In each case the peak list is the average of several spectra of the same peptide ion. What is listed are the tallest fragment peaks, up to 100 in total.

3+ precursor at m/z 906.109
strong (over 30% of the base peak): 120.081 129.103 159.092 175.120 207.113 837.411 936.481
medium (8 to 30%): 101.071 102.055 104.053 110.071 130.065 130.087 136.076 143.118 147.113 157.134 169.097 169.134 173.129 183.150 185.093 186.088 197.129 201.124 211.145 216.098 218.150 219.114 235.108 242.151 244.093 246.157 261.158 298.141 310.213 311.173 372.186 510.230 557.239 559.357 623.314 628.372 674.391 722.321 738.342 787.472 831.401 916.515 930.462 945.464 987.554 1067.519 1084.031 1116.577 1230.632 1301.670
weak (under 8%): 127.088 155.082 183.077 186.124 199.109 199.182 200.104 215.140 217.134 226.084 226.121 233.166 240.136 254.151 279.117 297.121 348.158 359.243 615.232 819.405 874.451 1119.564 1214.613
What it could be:
* VSDHALDVVMF(deam)AEANEAELDSILAR, probability 0.99
PTMs: deamidation on F11 | Elemental formula: C117H186N30O42S | Calculated monoisotopic mass: 2715.3062 Da | Intensity explained: 39% | Cleavages seen: 17 of 24 | From protein: Uronate isomerase (uxaC, P0A8G3)
Assigned peaks: 102.055 [immonium E], 104.053 [immonium M], 110.071 [immonium H], 120.081 [immonium F], 169.097 [b2-H2O], 175.120 [y1], 246.157 [y2], 359.243 [y3], 510.230 [b5], 559.357 [y5], 623.314 [b6], 674.391 [y6], 738.342 [b7], 787.472 [y7], 819.405 [b8-H2O], 837.411 [b8], 916.515 [y8], 936.481 [b9], 987.554 [y9], 1067.519 [b10], 1116.577 [y10], 1230.632 [y11], 1301.670 [y12]

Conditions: In terms of species, the sample is from Escherichia coli. Peptide fragmentation: HCD.